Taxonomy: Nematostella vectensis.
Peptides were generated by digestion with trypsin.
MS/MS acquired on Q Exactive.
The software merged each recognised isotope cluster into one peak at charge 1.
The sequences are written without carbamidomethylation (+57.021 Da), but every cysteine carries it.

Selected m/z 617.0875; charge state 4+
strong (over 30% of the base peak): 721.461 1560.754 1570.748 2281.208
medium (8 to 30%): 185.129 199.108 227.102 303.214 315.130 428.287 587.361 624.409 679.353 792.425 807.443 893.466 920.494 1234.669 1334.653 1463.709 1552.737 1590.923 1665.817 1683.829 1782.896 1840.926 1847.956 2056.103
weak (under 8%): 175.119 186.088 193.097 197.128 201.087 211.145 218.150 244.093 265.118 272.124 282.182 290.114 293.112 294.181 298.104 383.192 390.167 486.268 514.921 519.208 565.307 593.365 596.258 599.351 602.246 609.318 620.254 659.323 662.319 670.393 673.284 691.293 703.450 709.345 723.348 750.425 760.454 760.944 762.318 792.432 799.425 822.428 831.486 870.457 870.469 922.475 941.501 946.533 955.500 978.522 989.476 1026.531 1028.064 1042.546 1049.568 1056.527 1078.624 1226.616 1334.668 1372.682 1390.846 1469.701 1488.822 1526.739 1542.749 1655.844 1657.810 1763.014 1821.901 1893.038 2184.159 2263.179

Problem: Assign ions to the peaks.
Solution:
185.13,b(2)
218.15,y(2)
272.12,int. AAE
282.18,b(3)
294.18,int. PPV
390.17,int. PEY
428.29,y(4)
486.27,int. KKND
519.21,int. PEYE
620.25,int. PEYET
624.41,y(6)
691.29,int. PEYETA
721.46,y(7)
760.45,y(14) 2+
831.49,y(16) 2+
946.53,y(18) 2+
1028.06,y(19) 2+
1078.62,y(10)
1390.85,y(13)
1590.92,y(15)
1763.01,y(17)
2184.16,y(20)
2281.21,y(21)

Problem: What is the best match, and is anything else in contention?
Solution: LAPEYETAAEALKKNDPPVPLAK
Confidence in the match: very high
Could also be: none close

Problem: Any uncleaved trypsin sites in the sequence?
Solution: Yes; the enzyme missed 2, after K13 and K14.

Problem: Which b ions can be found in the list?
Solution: b2 and b3.